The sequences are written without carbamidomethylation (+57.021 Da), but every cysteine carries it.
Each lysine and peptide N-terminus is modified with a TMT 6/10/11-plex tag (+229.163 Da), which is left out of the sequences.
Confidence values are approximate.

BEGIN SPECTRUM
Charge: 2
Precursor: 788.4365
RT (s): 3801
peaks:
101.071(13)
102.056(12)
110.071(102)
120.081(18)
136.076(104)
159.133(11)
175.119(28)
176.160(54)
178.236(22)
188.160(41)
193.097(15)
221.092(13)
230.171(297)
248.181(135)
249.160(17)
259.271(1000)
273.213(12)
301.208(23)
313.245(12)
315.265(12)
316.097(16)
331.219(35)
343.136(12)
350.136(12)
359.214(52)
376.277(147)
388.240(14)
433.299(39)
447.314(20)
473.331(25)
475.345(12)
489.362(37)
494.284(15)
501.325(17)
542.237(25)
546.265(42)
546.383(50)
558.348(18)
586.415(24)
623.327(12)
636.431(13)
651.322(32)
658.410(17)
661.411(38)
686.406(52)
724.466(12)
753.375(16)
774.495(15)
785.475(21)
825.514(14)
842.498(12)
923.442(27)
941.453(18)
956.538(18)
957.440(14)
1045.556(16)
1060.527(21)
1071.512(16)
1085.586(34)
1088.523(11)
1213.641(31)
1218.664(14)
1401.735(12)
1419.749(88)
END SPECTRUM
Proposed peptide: EYETTSFLK
Posterior probability: 90%
Modifications: only the fixed ones; Formula: C67[13C]8H116N12[15N]2O22; Mass error: -0.8 ppm; Cleavages seen: 5 of 8; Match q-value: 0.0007; Protein: Amidohydrolase AmhX (amhX, P54983)
Explained peaks:
- 376.277: y1
- 489.362: y2
- 636.431: y3
- 359.214: b1
- 651.322: b3
- 331.219: a1
- 494.284: a2
- 623.327: a3
- 102.056: imm. E
- 120.081: imm. F
- 136.076: imm. Y
- 230.171: tag ion

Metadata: Source species: Bacillus subtilis PY79. Experimental condition: strain: PY79; material: mature spores; extract: high pH reversed-phase peptide fraction; fraction: 3. The protease used was trypsin. The instrument in this experiment was Orbitrap Fusion.